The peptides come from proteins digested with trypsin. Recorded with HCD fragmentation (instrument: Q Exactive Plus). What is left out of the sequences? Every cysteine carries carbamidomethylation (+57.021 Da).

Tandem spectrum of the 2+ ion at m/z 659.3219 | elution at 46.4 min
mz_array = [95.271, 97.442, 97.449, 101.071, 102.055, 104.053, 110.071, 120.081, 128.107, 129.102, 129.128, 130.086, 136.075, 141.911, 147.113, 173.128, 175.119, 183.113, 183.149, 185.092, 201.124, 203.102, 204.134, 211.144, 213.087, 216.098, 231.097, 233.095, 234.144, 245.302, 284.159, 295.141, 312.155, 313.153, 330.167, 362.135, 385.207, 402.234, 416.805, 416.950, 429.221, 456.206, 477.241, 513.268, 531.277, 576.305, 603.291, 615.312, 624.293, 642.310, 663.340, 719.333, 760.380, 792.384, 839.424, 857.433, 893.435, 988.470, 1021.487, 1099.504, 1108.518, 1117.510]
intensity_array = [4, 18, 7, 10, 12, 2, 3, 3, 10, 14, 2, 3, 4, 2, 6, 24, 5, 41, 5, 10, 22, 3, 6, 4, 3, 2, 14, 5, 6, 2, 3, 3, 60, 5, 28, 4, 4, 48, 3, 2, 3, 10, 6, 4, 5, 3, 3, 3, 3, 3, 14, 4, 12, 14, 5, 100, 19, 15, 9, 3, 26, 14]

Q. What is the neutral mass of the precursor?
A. 1316.629 Da = 2 × (m/z − 1.00728).

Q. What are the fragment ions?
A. 147.11 y(1) +K, 234.14 y(2) +S, 402.23 y(4) +PA, 531.28 y(5) +E, 760.38 y(7) +TQ, 857.43 y(8) +P, 429.22 y(8) 2+, 988.47 y(9) +M, 1117.51 y(10) +E, 201.12 b(2) +VT, 330.17 b(3) +E, 129.10 y(1)-H2O, 130.09 y(1)-NH3, 385.21 y(4)-NH3, 513.27 y(5)-H2O, 642.31 y(6)-NH3, 839.42 y(8)-H2O, 1099.50 y(10)-H2O, 183.11 b(2)-H2O, 312.16 b(3)-H2O, 173.13 a(2), 203.10 internal-TE-CO, 213.09 internal-TE-H2O, 231.10 internal-TE, 362.14 internal-TEM, 456.21 internal-PTQE, 101.07 immonium Q, 102.06 immonium E, 104.05 immonium M

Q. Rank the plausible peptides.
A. VTEMPTQEPASK
Reliability: 99%
Also possible: none found

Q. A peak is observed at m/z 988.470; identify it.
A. You are looking at y(9) at m/z 988.470, which corresponds to the last 9 residues (MPTQEPASK), charge 1+.

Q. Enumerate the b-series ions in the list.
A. b2 and b3.

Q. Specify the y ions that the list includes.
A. y1, y2, y4, y5, y7, y8, y9 and y10.